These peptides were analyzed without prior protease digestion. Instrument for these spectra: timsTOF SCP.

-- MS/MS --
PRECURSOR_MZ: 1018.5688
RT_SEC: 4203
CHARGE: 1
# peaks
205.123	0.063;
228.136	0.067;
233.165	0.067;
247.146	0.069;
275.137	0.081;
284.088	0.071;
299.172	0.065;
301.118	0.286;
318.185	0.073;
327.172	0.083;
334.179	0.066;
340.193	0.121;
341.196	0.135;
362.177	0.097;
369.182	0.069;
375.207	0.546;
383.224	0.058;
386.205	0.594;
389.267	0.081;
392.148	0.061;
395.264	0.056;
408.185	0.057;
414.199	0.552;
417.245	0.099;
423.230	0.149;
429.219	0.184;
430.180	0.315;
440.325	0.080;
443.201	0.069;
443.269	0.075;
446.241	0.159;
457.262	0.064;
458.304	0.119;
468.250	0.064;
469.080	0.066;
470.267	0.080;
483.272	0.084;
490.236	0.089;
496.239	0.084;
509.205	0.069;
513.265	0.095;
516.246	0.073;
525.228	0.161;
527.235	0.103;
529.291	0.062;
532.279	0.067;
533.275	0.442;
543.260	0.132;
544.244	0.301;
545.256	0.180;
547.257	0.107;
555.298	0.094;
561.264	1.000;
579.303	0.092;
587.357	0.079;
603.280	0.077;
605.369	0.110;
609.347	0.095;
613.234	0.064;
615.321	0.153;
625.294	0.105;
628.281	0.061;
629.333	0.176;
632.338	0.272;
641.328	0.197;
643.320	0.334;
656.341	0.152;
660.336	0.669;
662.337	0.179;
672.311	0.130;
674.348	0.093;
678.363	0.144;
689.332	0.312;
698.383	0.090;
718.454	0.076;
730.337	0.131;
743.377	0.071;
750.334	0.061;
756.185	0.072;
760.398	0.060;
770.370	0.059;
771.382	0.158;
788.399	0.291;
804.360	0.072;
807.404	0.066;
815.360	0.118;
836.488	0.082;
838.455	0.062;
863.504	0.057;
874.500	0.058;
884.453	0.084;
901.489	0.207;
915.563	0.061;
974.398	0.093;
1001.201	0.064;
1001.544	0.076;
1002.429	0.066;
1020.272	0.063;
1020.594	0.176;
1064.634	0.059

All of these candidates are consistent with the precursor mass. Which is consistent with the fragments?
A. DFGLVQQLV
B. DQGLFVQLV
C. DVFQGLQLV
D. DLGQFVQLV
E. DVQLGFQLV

B, sequence DQGLFVQLV.

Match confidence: 98%
Assignments: 299.172 internal QGL; 301.118 b3; 318.185 internal GLF; 375.207 internal FVQ; 386.205 a4; 414.199 b4; 446.241 internal QGLF; 458.304 y4; 533.275 a5; 543.260 b5-H2O; 544.244 b5-NH3; 545.256 b5-NH3 13C; 561.264 b5; 605.369 y5; 632.338 a6; 643.320 b6-NH3; 660.336 b6; 718.454 y6; 760.398 a7; 770.370 b7-H2O; 771.382 b7-NH3; 788.399 b7; 884.453 b8-NH3; 901.489 b8; 1001.544 parent-NH3